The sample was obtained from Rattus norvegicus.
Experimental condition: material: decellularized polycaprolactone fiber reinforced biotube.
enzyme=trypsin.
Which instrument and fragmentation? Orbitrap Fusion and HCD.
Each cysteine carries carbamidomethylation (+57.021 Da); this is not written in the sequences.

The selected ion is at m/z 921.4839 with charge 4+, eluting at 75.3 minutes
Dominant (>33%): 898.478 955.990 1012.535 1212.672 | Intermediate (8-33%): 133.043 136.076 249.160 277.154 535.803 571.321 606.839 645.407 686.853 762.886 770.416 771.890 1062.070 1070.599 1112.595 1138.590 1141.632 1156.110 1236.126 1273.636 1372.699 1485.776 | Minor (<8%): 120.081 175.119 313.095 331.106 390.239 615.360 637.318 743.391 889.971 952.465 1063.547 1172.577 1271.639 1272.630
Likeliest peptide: LYLVRPEQAAACSTVLDPNVLVTCNKPQQEIR
Estimated confidence: confident
Chemical formula: C159H264N46O50S2 | Calculated monoisotopic mass: 3681.8971 Da | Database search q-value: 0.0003 | Protein: Ephrin-B1 (Efnb1, P52796) | Residues: 78-109 | Protein's organism: Rattus norvegicus | Order not fixed by the main ion series: L1-Y2, V4-R5, P6-A9, V15-L16, P18-V20, C24-K26, P27-I31
Identified fragments:
y15++	898.48
y16++	955.99
b11	1212.67
y18++	1062.07
b21++	1156.11
b10++	571.32
y19++	1112.60
b10	1141.63
b9++	535.80
y6	770.42
b12	1372.70
b11++	606.84
imm. C(cam)	133.04
y10	1273.64
imm. Y	136.08
a2	249.16
b2	277.15
b12++	686.85
y21++	1236.13
b9	1070.60
b14-H2O++	771.89
y12	1485.78
b5	645.41
b3	390.24
y12++	743.39
y22++	1271.64
y9	1172.58
y15-NH3++	889.97
y10++	637.32
y1	175.12